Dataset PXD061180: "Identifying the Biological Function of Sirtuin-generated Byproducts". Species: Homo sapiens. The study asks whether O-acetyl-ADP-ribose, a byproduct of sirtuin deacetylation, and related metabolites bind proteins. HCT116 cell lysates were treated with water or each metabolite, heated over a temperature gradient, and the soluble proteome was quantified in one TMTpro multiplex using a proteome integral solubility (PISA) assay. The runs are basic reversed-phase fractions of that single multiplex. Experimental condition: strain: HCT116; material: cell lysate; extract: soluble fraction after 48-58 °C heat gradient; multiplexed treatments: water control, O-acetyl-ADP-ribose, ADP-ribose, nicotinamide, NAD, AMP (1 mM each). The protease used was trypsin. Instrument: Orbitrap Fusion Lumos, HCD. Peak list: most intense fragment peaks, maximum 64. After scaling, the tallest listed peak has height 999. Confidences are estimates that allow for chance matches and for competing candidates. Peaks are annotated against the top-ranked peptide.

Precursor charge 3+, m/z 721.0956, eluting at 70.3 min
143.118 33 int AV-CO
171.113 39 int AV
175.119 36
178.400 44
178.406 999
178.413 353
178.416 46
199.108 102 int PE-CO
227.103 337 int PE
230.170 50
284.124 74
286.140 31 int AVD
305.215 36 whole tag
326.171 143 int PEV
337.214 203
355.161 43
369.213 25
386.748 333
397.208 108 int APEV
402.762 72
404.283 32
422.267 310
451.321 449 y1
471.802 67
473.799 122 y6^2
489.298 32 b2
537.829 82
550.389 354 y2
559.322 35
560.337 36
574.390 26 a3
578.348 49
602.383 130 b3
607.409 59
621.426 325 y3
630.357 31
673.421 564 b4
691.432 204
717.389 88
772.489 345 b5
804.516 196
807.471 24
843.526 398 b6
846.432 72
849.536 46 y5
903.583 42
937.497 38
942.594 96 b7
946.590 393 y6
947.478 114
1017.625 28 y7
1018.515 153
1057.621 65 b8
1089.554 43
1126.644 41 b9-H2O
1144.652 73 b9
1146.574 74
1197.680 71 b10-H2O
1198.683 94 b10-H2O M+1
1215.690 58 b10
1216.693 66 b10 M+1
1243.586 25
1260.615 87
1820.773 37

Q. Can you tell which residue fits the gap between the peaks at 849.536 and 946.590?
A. The spacing comes out at 97.054. That corresponds to proline (P), residue mass 97.053.

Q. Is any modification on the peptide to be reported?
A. Yes, it is modified: a TMTpro tag on the N-terminus and a TMTpro tag on K16.

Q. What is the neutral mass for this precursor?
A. Using (m/z − 1.00728) × 3, the mass is 2160.265 Da.

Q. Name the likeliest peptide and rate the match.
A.
  (tmtpro)-PSLAVAVDSAPEVAVK(tmtpro)	99%

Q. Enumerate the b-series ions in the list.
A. b2, b3, b4, b5, b6, b7, b8, b9 and b10.

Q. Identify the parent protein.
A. Pre-mRNA-processing factor 17 (CDC40, O60508), residues 48 to 63.

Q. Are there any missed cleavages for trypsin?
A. Zero.